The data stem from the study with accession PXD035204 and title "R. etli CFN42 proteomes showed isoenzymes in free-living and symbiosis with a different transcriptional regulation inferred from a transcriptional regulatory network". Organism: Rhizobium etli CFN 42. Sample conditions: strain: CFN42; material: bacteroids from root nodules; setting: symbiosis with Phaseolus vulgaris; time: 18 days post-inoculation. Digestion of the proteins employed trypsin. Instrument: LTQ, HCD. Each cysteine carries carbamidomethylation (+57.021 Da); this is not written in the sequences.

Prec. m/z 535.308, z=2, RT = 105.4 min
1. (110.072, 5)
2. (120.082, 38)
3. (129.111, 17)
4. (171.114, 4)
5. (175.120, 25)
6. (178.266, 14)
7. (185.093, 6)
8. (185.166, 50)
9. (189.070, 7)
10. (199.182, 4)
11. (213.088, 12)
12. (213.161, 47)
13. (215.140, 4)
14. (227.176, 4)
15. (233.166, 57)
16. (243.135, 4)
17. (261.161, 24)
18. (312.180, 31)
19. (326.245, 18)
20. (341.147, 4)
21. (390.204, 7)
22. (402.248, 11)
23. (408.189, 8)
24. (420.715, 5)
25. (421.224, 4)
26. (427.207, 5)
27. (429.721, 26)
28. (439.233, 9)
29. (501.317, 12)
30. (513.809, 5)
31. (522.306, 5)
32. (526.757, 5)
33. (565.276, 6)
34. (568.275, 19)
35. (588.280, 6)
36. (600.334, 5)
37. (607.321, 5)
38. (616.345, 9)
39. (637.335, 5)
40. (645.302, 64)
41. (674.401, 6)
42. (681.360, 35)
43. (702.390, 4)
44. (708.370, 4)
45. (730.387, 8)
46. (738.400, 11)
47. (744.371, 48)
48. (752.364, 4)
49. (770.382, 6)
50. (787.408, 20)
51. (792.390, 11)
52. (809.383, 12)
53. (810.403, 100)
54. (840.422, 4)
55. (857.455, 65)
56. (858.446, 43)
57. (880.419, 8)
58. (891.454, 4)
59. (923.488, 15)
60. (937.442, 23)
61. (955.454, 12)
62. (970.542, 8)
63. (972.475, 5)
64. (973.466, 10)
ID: VLLVGYYSR (99%)
Modified residues: none
Molecular formula: C51H80N12O13
Share of listed intensity explained: 33%
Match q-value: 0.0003
Source protein: RNA polymerase sigma factor protein, ECF family (RHE_PF00056, Q2JZN6)
Position in protein: 34-42
Taxon: Rhizobium etli
Precursor neutral mass: 1068.601 Da
Residues the ladder does not order: Y6-S8
Interpreted peaks: y(1) (175.12) | a(2) (185.17) | b(2) (213.16) | b(3) (326.25) | y(3)-NH3 (408.19) | y(7)-NH3 2+ (420.72) | y(4) (588.28) | y(5) (645.30) | y(6) (744.37) | y(7)-NH3 (840.42) | y(7) (857.46) | y(8) (970.54)
Another precursor seems to contribute: FLEIETYR (2+), giving b(2) (261.16) | b(3) (390.20) | y(3) (439.23) | y(4) (568.28) | y(5) (681.36) | y(6) (810.40) | y(7) (923.49)